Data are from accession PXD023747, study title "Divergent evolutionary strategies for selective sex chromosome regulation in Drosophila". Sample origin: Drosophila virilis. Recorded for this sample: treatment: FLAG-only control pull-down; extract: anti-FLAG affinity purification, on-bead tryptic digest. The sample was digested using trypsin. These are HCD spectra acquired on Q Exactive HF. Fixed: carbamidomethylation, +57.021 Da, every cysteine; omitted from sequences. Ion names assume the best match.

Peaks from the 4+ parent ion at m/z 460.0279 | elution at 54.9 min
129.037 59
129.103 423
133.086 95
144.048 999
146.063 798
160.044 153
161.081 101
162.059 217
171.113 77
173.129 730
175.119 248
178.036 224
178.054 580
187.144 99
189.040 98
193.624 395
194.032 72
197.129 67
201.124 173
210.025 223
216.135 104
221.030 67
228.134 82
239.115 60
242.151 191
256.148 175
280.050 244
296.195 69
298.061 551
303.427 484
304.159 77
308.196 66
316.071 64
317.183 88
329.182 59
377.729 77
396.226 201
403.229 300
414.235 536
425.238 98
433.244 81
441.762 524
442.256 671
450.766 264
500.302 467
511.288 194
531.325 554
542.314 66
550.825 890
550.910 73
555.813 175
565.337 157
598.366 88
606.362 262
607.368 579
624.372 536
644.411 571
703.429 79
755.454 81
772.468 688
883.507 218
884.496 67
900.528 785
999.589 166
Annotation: 175.12 -> y(1) +R, 304.16 -> y(2) +E, 403.23 -> y(3) +V, 531.33 -> y(4) +K, 644.41 -> y(5) +I, 772.47 -> y(6) +Q, 900.53 -> y(7) +Q, 450.77 -> y(7)++, 999.59 -> y(8) +V, 500.30 -> y(8)++, 550.83 -> y(9)++ +T, 607.37 -> y(10)++ +L, 216.14 -> b(2) +SK, 317.18 -> b(3) +T, 414.24 -> b(4) +P, 511.29 -> b(5) +P, 256.15 -> b(5)++, 624.37 -> b(6) +L, 377.73 -> y(6)-H2O++, 883.51 -> y(7)-NH3, 441.76 -> y(7)-H2O++, 442.26 -> y(7)-NH3++, 542.31 -> y(9)-NH3++, 598.37 -> y(10)-H2O++, 703.43 -> y(12)-H2O++, 396.23 -> b(4)-H2O, 606.36 -> b(6)-H2O, 173.13 -> internal TV-CO, 201.12 -> internal TV, 228.13 -> internal VQ, 242.15 -> internal QI, 308.20 -> internal PPL, 329.18 -> internal TVQ
Proposed peptides:
1) SKTPPLLTVQQIKVER [near certain]
PTMs: none
Formula: C82H145N23O24
Calculated mass: 1836.0833 Da
Mass error: -0.4 ppm
Share of listed intensity explained: 61%
Bond coverage: 14 of 15
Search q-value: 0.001
From protein: Serine/arginine repetitive matrix protein 2 (Dvir\GJ13409, B4LBE3)
Position in protein: 811-826
Protein's organism: Drosophila virilis
Measured neutral mass: 1836.082 Da